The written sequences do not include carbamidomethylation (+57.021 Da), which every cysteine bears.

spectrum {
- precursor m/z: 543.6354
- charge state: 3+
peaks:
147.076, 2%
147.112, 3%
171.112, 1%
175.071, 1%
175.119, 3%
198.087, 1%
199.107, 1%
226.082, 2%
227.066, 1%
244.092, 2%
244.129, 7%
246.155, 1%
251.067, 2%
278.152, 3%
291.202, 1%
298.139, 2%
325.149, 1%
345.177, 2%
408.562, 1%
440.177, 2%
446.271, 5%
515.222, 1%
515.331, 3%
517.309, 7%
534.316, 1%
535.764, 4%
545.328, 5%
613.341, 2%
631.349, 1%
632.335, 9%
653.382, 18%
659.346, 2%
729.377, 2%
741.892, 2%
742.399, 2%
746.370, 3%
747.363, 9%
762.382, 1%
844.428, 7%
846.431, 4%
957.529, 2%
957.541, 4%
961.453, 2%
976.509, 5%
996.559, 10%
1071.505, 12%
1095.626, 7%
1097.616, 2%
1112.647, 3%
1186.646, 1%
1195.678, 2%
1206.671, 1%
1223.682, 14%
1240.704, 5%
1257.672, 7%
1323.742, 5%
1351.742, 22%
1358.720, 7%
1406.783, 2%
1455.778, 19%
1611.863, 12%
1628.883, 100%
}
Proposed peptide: RRKPDTIEVQQMK
Confidence in the match: secure
Mods: none
Formula: C68H121N23O21S
Calculated mass: 1627.8828 Da
Precursor mass error: +1.0 ppm
Intensity explained: 52%
Bonds covered: 7 of 12
Observed mass: 1627.884 Da
Marked peaks: 147.112 [y1+], 278.152 [y2+], 653.382 [b5+], 741.892 [b12++], 742.399 [b12++ iso1], 762.382 [y6+], 976.509 [y8+], 996.559 [b8+], 1095.626 [b9+], 1223.682 [b10+], 1323.742 [a11+], 1351.742 [b11+], 1628.883 [precursor+]

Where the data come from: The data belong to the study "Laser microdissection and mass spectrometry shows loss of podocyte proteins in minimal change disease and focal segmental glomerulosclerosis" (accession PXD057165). Sample origin: Homo sapiens. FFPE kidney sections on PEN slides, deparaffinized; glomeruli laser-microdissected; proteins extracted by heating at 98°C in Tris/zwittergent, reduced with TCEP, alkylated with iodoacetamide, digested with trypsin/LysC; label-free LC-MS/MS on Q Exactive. Sample conditions: material: kidney glomeruli (laser-microdissected, FFPE biopsy); clinical group: membranous nephropathy. Digested with trypsin. The measurements were made on Q Exactive.